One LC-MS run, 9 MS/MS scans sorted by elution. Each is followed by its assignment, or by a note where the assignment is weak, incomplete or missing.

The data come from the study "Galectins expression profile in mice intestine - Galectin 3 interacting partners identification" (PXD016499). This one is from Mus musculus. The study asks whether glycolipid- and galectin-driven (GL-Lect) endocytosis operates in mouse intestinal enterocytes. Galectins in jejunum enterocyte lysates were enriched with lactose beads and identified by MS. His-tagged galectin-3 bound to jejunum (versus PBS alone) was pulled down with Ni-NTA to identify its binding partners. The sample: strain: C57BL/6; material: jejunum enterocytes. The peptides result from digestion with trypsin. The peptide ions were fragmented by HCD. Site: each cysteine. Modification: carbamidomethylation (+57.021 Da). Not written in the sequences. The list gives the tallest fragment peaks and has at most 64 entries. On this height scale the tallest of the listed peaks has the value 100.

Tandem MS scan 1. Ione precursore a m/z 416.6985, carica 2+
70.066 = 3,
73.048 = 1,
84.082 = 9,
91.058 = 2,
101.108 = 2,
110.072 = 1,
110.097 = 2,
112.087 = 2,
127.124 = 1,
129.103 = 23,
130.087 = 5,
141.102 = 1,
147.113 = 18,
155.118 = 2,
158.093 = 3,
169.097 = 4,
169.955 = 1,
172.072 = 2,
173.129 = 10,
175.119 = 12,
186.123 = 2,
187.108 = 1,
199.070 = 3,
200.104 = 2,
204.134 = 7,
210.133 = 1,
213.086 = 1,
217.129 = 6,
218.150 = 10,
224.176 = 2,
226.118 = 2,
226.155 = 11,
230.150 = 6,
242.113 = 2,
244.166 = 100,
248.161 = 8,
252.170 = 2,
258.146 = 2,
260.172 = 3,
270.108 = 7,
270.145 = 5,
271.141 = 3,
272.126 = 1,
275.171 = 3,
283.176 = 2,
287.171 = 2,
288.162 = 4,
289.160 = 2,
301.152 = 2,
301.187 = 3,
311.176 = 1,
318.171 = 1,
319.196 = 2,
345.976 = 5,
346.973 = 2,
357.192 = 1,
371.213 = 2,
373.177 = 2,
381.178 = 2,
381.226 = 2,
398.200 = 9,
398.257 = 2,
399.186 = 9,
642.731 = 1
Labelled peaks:
175.119: y1
289.160: y2
186.123: b2
301.152: b3
158.093: y1-17
169.097: b2-17
101.108: a1
84.082: immonium K-17
112.087: immonium R-17
Best hit: KGDDQNR
Est. probability: 0.90

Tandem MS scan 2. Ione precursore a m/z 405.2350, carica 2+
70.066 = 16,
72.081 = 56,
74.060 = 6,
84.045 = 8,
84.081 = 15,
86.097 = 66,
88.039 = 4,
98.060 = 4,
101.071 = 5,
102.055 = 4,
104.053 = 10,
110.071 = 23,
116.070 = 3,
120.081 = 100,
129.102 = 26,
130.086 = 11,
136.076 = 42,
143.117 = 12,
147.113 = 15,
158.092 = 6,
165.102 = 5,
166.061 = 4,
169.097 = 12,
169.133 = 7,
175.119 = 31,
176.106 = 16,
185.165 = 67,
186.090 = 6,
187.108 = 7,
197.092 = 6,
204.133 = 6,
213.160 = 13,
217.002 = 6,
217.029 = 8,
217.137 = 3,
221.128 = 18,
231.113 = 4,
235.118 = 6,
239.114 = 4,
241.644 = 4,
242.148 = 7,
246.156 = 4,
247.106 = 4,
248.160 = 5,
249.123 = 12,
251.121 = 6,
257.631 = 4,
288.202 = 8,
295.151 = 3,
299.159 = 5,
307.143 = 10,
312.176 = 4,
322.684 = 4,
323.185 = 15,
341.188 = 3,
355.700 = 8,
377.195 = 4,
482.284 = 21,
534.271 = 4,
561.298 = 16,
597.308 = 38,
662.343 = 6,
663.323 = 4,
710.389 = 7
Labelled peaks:
175.119: y1
312.176: y2
482.284: y4
241.644: y4^2+
597.308: y5
299.159: y5^2+
710.389: y6
355.700: y6^2+
213.160: b2
158.092: y1-17
295.151: y2-17
185.165: a2
72.081: immonium V
86.097: immonium L/I
88.039: immonium D
110.071: immonium H
Best hit: VLDGLHR
Est. probability: 0.98

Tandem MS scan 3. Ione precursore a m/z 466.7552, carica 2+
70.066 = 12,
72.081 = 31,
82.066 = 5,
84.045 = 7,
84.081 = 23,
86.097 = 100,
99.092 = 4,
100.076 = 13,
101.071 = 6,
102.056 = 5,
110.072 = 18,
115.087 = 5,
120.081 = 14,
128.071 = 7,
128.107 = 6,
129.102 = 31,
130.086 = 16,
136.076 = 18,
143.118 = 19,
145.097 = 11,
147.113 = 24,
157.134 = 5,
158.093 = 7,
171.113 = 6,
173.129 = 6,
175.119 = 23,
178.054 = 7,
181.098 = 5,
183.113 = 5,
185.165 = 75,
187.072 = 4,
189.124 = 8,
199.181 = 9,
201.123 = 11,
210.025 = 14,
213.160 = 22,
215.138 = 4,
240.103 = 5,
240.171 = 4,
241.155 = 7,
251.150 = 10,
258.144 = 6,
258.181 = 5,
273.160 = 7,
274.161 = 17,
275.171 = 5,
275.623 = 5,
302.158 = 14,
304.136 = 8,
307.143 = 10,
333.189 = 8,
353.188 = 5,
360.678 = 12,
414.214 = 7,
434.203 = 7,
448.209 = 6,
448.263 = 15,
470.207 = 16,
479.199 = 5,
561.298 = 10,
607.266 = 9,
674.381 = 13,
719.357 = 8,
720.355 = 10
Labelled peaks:
147.113: y1
307.143: y2
470.207: y3
607.266: y4
304.136: y4^2+
720.355: y5
360.678: y5^2+
213.160: b2
129.102: y1-18
130.086: y1-17
185.165: a2
251.150: int. LH
414.214: int. LHY
72.081: immonium V
84.081: immonium K-17
86.097: immonium L/I
110.072: immonium H
136.076: immonium Y
Best hit: LVLHYCK
Est. probability: 0.98

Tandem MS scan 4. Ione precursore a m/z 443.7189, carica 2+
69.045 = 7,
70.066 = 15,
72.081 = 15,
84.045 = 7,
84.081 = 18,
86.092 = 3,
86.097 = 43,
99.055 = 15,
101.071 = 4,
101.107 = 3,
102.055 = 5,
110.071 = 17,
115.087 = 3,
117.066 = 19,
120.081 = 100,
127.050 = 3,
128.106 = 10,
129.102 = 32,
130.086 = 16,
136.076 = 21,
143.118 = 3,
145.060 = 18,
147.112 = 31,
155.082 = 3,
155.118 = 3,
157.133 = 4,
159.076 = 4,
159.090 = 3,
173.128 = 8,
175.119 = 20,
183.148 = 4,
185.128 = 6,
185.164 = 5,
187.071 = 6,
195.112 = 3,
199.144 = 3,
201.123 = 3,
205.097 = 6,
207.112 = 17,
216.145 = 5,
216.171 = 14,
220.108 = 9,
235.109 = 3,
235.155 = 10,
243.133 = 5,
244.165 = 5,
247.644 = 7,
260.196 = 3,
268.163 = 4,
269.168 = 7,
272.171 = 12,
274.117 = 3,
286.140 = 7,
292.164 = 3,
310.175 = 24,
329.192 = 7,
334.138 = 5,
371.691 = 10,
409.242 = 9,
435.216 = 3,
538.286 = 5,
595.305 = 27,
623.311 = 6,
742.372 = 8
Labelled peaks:
147.112: y1
310.175: y2
409.242: y3
538.286: y4
595.305: y5
742.372: y6
371.691: y6^2+
145.060: b2
129.102: y1-18
130.086: y1-17
292.164: y2-18
127.050: b2-18
274.117: b3-18
117.066: a2
159.076: int. GE-28
187.071: int. GE
205.097: int. FG
207.112: int. SF-28
235.109: int. SF
286.140: int. GEV
334.138: int. FGE
72.081: immonium V
84.045: immonium E-18
84.081: immonium K-17
101.107: immonium K
102.055: immonium E
120.081: immonium F
136.076: immonium Y
Best hit: GSFGEVYK
Est. probability: 0.99

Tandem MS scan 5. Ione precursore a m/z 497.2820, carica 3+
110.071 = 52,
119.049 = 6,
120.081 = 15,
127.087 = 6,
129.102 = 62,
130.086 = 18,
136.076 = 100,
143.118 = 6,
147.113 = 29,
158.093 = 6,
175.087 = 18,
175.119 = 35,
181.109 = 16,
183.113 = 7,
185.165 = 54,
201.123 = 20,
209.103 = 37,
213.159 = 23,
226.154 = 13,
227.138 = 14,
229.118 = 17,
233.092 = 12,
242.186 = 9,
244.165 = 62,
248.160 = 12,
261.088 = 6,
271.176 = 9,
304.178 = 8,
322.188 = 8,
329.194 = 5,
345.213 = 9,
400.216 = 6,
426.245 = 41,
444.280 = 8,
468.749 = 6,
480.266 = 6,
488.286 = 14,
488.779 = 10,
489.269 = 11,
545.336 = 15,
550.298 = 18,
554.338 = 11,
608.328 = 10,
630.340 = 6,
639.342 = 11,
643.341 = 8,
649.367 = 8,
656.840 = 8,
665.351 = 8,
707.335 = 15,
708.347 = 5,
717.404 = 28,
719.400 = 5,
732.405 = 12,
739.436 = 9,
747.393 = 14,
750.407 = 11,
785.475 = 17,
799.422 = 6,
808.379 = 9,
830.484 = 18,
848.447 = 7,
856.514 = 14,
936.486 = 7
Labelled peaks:
147.113: y1
707.335: y6
808.379: y7
936.486: y8
468.749: y8^2+
639.342: y11^2+
213.159: b2
608.328: b11^2+
129.102: y1-18
130.086: y1-17
643.341: y6-64
630.340: y11-18^2+
185.165: a2
Best hit: LVEVIKTPM(ox)TSQK
Est. probability: 0.99
Looks chimeric with: HALLDVTPK, charge 2, m/z 497.29; its peaks: b2 209.103, y2 244.165, b3 322.188, y3 345.213, y4 444.280, b5 550.298, b6 649.367, y7 785.475, y8 856.514

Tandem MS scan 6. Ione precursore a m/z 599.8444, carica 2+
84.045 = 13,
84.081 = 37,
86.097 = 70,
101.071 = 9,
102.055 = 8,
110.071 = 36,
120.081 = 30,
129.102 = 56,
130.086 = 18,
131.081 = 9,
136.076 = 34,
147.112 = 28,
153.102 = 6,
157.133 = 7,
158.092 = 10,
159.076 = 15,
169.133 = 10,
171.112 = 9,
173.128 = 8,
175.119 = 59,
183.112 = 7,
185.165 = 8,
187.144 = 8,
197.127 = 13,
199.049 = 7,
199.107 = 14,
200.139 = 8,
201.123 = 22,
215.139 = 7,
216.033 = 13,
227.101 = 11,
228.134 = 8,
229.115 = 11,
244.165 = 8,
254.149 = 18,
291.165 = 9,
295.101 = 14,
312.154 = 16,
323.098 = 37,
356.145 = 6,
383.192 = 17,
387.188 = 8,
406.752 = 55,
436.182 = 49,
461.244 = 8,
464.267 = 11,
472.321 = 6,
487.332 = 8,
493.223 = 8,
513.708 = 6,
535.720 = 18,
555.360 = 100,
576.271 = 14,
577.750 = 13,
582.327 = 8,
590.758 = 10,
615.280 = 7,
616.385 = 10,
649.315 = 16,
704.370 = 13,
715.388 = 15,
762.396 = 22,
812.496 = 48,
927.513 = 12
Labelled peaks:
175.119: y1
487.332: y4
616.385: y5
812.496: y7
406.752: y7^2+
927.513: y8
464.267: y8^2+
159.076: b2
387.188: b4
158.092: y1-17
254.149: b3-18
131.081: a2
244.165: a3
312.154: int. DPV
84.045: immonium E-18
84.081: immonium K-17
86.097: immonium L/I
102.055: immonium E
Best hit: GTLDPVEKALR
Est. probability: 0.99

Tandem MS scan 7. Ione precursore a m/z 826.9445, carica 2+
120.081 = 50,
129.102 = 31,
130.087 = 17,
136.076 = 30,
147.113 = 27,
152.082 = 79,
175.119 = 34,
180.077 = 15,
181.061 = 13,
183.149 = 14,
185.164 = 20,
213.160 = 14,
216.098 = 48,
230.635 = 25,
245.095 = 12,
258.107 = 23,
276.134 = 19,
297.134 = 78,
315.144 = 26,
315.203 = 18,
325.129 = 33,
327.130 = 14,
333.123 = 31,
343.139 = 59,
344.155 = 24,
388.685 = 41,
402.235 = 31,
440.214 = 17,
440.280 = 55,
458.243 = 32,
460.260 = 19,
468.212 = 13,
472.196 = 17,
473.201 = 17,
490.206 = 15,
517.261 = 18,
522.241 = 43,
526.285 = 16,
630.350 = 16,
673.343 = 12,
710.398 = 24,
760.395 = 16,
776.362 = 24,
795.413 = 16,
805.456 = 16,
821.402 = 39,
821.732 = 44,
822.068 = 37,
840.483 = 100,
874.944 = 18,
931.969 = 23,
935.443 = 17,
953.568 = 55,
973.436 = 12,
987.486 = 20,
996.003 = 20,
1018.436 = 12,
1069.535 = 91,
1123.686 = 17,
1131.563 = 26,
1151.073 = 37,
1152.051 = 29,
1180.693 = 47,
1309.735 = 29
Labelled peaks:
147.113: y1
315.203: y3
402.235: y4
517.261: y5
630.350: y6
840.483: y8
953.568: y9
1180.693: y12
1309.735: y13
216.098: b2
344.155: b3
473.201: b4
129.102: y1-18
130.087: y1-17
710.398: y14-18^2+
327.130: b3-17
526.285: int. PLLDS
Best hit: SQQEGGILPLLDSPAK
Est. probability: 0.99

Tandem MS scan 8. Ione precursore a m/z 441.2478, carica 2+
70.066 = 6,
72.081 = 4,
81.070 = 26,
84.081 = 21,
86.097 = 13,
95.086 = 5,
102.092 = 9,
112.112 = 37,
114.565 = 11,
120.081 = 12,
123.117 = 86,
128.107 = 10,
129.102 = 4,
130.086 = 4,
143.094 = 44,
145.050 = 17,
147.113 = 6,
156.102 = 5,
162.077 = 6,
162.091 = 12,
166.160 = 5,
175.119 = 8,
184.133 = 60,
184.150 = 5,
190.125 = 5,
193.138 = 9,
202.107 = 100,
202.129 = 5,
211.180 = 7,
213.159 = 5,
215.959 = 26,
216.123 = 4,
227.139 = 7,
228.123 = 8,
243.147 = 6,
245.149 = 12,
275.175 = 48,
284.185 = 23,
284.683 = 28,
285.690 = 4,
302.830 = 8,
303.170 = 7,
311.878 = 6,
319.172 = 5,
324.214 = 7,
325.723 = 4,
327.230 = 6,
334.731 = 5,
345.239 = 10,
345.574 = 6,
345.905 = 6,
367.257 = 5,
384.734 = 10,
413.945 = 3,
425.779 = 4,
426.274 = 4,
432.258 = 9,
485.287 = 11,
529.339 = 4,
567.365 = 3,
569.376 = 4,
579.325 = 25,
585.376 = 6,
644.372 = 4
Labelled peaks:
175.119: y1
319.172: y3
432.258: y4
579.325: y5
156.102: b1
303.170: b2
128.107: a1
275.175: a2
86.097: immonium L/I
120.081: immonium F
Best hit: (ac)-IFFLSGR
Est. probability: 0.99

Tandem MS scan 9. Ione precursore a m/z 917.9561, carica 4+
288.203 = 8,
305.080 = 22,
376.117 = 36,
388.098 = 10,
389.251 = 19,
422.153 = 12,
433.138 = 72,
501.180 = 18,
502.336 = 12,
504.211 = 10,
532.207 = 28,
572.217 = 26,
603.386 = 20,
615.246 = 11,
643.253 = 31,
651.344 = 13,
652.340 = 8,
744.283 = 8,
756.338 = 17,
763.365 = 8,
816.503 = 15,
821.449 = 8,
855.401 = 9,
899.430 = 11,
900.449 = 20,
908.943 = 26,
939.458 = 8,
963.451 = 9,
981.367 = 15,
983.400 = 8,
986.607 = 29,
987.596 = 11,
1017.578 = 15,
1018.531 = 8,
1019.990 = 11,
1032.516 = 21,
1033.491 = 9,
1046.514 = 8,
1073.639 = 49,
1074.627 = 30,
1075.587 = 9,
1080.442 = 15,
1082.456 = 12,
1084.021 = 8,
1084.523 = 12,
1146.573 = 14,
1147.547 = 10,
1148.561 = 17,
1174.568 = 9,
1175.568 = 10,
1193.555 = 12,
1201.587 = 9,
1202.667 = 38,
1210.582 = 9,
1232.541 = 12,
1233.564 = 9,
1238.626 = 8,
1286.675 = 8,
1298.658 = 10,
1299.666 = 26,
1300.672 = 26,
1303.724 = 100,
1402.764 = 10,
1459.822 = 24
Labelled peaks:
651.344: y6
1017.578: y10
1238.626: y24^2+
1175.568: y33^3+
1046.514: b10
1148.561: y23-17^2+
900.449: b9-18
963.451: b17-18^2+
1018.531: a10
Best hit: GSHIPESPLQFYVNYPNSGSVSAYGPGLVYGVANK
Est. probability: 0.60